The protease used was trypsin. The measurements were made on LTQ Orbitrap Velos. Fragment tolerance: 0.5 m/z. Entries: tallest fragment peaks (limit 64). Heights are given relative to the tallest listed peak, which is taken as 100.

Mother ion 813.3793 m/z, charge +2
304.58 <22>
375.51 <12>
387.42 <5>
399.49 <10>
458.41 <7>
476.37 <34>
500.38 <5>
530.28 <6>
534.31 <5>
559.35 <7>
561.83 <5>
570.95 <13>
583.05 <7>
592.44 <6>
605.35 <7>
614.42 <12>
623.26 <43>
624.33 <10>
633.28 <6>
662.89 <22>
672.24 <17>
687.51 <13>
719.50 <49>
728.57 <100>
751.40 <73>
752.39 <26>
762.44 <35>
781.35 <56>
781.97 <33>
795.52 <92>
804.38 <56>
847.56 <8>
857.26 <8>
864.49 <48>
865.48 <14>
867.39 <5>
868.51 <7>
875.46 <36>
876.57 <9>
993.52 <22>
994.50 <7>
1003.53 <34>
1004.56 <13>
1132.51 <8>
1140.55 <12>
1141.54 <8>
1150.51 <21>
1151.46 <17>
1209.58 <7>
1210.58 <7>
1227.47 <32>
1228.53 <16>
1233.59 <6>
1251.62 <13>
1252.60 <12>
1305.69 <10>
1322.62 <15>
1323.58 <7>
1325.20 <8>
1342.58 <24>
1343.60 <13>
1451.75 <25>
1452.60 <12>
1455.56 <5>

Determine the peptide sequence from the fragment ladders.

A precursor at m/z 813.3793 with charge 2+ means a neutral mass of 1624.744 Da.

y series, read from the C-terminus, starting from water plus a proton (19.018):
y? 476.37: +457.35 = a stretch that the mass alone does not identify
y? 623.26: +146.89 = possibly F, or M(+15.99)
y? 751.40: +128.14 = K/Q
y? 864.49: +113.09 = L/I
y? 993.52: +129.03 = E
y? 1140.55: +147.03 = possibly F, or M(+15.99)
y? 1227.47: +86.92 = S
y? 1342.58: +115.11 = D
y? 1455.56: +112.98 = L/I
From the last y ion up to MH+: 170.19 = a mass that would fit A + V, or G + L/I

The b ions, taken from the N-terminus, build up from a proton (1.007):
b? 633.28: +632.27 = a stretch that the mass alone does not identify
b? 762.44: +129.16 = E
b? 875.46: +113.02 = L/I
b? 1003.53: +128.07 = K/Q
b? 1150.51: +146.98 = possibly F, or M(+15.99)
b? 1251.62: +101.11 = T
b? 1322.62: +71.00 = A
b? 1451.75: +129.13 = E
From the final b ion to the full peptide (MH+, water subtracted): 155.99 = R

Reading, N- to C-terminus: <gap 170.19>LDS<gap 147.03>EL(K/Q)<gap 146.98>TAER (unresolved stretches are given as masses). Any L could be I.

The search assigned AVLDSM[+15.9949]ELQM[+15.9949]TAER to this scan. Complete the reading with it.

AV weighs 170.106, for the gap of 170.19.
M[+15.9949] weighs 147.035, for the gap of 147.03.
M[+15.9949] weighs 147.035, for the gap of 146.98.
Peptide mass: 1624.744 Da (calculated).

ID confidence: 0.99
Labelled peaks: 476.37 is y4 | 561.83 is y9-18^2 | 570.95 is y9^2 | 614.42 is y10^2 | 623.26 is y5 | 624.33 is y5 iso1 | 633.28 is b6 | 662.89 is y11-18^2 | 719.50 is y12-18^2 | 728.57 is y12^2 | 751.40 is y6 | 752.39 is y6 iso1 | 762.44 is b7 | 804.38 is precursor-18^2 | 864.49 is y7 | 865.48 is y7 iso1 | 875.46 is b8 | 876.57 is b8 iso1 | 993.52 is y8 | 994.50 is y8 iso1 | 1003.53 is b9 | 1004.56 is b9 iso1 | 1132.51 is b10-18 | 1140.55 is y9 | 1141.54 is y9 iso1 | 1150.51 is b10 | 1151.46 is b10 iso1 | 1209.58 is y10-18 | 1210.58 is y10-17 | 1227.47 is y10 | 1228.53 is y10 iso1 | 1233.59 is b11-18 | 1251.62 is b11 | 1252.60 is b11 iso1 | 1305.69 is b12-17 | 1322.62 is b12 | 1323.58 is b12 iso1 | 1342.58 is y11 | 1343.60 is y11 iso1 | 1451.75 is b13 | 1452.60 is b13 iso1 | 1455.56 is y12